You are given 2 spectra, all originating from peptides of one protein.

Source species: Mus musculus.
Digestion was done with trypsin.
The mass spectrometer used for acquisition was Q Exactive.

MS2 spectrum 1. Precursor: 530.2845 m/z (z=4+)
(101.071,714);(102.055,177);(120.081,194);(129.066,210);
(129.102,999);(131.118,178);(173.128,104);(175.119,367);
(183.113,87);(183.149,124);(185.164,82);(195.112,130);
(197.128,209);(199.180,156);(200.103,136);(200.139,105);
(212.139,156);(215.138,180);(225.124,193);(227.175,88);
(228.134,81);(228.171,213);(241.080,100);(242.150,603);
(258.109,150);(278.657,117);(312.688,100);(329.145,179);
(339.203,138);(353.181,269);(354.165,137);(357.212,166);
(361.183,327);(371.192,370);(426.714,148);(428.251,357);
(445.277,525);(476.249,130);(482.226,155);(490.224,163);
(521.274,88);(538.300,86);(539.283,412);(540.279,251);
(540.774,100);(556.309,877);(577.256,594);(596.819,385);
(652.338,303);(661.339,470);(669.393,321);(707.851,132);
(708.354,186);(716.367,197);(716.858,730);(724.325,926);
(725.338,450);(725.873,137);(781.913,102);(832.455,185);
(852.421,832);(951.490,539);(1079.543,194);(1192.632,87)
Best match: KVEAQLQELQVKFSEGER [0.99]
Annotated peaks:
| m/z | ion |
|---|---|
| 101.071 | immonium Q |
| 102.055 | immonium E |
| 120.081 | immonium F |
| 175.119 | y1 |
| 200.103 | internal AQ |
| 200.139 | internal QV-CO |
| 228.134 | internal QV |
| 228.171 | b2 |
| 242.150 | internal QL |
| 258.109 | internal QE |
| 278.657 | b5(2+) |
| 329.145 | internal EAQ |
| 339.203 | b3-H2O |
| 353.181 | internal LQE-H2O |
| 357.212 | b3 |
| 361.183 | y3 |
| 371.192 | internal LQE |
| 426.714 | y7(2+) |
| 428.251 | b4 |
| 476.249 | y8(2+) |
| 490.224 | y4 |
| 538.300 | b5-H2O |
| 539.283 | b5-NH3 |
| 540.279 | y9(2+) |
| 556.309 | b5 |
| 577.256 | y5 |
| 596.819 | y10(2+) |
| 652.338 | y11-H2O(2+) |
| 661.339 | y11(2+) |
| 669.393 | b6 |
| 716.367 | y12-H2O(2+) |
| 716.858 | y12-NH3(2+) |
| 724.325 | y6 |
| 781.913 | y13(2+) |
| 852.421 | y7 |
| 951.490 | y8 |
| 1079.543 | y9 |
| 1192.632 | y10 |

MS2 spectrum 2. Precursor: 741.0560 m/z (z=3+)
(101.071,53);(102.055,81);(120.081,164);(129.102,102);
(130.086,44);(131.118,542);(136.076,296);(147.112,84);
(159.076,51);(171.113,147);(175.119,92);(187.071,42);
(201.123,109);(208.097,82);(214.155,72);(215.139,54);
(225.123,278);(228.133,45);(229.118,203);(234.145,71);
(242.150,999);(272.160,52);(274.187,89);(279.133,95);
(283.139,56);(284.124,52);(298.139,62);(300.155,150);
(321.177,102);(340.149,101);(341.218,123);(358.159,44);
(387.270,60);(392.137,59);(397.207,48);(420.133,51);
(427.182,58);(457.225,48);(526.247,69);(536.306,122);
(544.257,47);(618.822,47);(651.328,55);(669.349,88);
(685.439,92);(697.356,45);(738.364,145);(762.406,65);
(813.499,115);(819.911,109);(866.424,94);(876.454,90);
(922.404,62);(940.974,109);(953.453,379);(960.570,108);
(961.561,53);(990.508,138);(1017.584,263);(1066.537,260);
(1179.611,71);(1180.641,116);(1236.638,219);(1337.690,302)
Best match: LQVELDSVTGLLSQSDSKSSK [0.99]
Annotated peaks:
| m/z | ion |
|---|---|
| 101.071 | immonium Q |
| 102.055 | immonium E |
| 129.102 | y1-H2O |
| 130.086 | y1-NH3 |
| 147.112 | y1 |
| 159.076 | internal TG |
| 171.113 | internal GL |
| 201.123 | internal VT |
| 214.155 | a2 |
| 225.123 | b2-NH3 |
| 228.133 | internal QV |
| 229.118 | internal VE |
| 234.145 | y2 |
| 242.150 | b2 |
| 272.160 | internal TGL |
| 321.177 | y3 |
| 340.149 | internal ELD-H2O |
| 341.218 | b3 |
| 358.159 | internal ELD |
| 457.225 | internal VELD |
| 536.306 | y5 |
| 618.822 | y12(2+) |
| 651.328 | y6 |
| 669.349 | y13(2+) |
| 738.364 | y7 |
| 762.406 | y15(2+) |
| 819.911 | y16(2+) |
| 866.424 | y8 |
| 876.454 | y17(2+) |
| 940.974 | y18(2+) |
| 953.453 | y9 |
| 990.508 | y19(2+) |
| 1066.537 | y10 |
| 1179.611 | y11 |
| 1236.638 | y12 |
| 1337.690 | y13 |

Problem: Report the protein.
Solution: Myosin-9 (Myh9, Q8VDD5).